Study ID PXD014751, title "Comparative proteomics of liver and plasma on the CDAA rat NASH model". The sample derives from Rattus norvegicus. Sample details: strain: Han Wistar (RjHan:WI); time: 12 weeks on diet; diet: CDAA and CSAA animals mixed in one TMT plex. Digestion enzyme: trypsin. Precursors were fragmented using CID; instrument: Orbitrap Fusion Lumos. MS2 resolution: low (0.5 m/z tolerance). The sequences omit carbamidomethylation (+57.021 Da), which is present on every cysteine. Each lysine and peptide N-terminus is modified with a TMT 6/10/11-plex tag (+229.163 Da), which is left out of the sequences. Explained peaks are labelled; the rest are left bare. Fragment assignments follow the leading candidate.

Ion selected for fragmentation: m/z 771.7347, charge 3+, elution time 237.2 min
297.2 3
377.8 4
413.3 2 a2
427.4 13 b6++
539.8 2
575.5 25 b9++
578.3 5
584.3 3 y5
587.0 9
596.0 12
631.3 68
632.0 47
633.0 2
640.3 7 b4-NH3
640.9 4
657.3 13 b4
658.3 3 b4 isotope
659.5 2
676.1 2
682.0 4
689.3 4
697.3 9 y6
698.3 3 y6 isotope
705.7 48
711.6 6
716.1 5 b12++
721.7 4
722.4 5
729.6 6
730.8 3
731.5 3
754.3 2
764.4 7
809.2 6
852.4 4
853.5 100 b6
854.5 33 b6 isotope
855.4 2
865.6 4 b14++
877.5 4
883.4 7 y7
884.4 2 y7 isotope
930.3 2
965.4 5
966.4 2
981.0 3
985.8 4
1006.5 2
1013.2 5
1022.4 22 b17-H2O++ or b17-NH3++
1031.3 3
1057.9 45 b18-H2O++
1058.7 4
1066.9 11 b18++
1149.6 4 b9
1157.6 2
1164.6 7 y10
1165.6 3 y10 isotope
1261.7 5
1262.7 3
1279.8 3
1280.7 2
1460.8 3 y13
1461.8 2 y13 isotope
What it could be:
- NPSEPVPQAPALWIETTAY - 0.90
Calculated monoisotopic mass: 2312.1892 Da | Mass error: -3.0 ppm | Backbone bonds with an ion: 7 of 18 | Observed mass: 2312.182 Da | Cleavage: one end was not made by the enzyme